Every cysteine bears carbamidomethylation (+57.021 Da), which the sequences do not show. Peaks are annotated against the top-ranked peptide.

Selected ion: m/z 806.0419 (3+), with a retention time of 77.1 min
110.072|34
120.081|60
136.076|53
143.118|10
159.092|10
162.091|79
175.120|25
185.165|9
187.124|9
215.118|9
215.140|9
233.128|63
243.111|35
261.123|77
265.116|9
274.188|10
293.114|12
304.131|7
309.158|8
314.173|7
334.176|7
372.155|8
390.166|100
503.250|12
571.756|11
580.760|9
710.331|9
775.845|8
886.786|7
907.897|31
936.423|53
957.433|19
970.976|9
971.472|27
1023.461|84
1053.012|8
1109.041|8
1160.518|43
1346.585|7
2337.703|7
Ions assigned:
175.12 → y1+ +R
274.19 → y2+ +V
710.33 → y5+ +CEF
936.42 → y7+ +PE
1023.46 → y8+ +S
1160.52 → y9+ +H
580.76 → y9++
1346.59 → y10+ +W
775.85 → y12++ +GF
907.90 → y14++ +YT
957.43 → y15++ +V
261.12 → b2+ +[Acetyl]-FA
390.17 → b3+ +E
503.25 → b4+ +L
571.76 → y9-H2O++
243.11 → b2-H2O+
372.16 → b3-H2O+
162.09 → a1+
233.13 → a2+
265.12 → int YT
314.17 → int AEL
110.07 → imm H
120.08 → imm F
136.08 → imm Y
159.09 → imm W
Top candidate: [Acetyl]-FAELVYTGFWHSPECEFVR (moderate, 75%)

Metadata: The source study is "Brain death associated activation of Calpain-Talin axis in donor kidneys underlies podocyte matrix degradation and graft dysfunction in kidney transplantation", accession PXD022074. Species of origin: Homo sapiens. Digestion of the proteins employed trypsin. Which instrument? Q Exactive HF.